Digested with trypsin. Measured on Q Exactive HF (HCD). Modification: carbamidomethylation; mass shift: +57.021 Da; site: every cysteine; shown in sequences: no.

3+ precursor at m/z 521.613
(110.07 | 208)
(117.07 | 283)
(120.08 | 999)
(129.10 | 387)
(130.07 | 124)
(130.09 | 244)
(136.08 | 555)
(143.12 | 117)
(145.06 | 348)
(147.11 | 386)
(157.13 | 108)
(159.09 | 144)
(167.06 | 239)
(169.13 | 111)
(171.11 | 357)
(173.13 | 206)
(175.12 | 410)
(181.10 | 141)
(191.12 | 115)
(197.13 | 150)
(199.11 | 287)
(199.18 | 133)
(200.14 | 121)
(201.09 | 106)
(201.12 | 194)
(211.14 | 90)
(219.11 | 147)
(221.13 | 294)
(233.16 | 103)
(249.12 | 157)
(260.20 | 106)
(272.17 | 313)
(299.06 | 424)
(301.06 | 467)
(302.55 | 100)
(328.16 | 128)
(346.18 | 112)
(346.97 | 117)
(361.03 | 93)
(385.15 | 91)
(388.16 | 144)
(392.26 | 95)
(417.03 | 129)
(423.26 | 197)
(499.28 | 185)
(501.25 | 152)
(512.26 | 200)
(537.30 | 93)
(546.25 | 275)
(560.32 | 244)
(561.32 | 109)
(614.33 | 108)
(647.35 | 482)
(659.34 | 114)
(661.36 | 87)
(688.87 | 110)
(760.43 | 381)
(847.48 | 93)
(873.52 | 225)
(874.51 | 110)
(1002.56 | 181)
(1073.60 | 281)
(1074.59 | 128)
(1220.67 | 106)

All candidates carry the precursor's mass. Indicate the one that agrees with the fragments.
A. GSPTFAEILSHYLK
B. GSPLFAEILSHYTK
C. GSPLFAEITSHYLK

Selected: A, GSPTFAEILSHYLK. Matches (b and y ions) = 13 for A, 3 for B and 7 for C.

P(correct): 99%
Peak annotations: 147.11 is y(1), 260.20 is y(2), 423.26 is y(3), 560.32 is y(4), 647.35 is y(5), 760.43 is y(6), 873.52 is y(7), 1002.56 is y(8), 1073.60 is y(9), 537.30 is y(9) 2+, 1220.67 is y(10), 661.36 is y(11) 2+, 145.06 is b(2), 129.10 is y(1)-H2O, 130.09 is y(1)-NH3, 117.07 is a(2), 171.11 is int PT-CO, 173.13 is int LS-CO, 181.10 is int PT-H2O, 191.12 is int FA-CO, 199.11 is int PT, 201.09 is int AE, 201.12 is int LS, 219.11 is int FA, 221.13 is int TF-CO, 249.12 is int TF, 328.16 is int PTF-H2O, 346.18 is int PTF, 388.16 is int SHY, 501.25 is int LSHY, 546.25 is int PTFAE, 659.34 is int PTFAEI, 110.07 is imm(H), 120.08 is imm(F), 136.08 is imm(Y)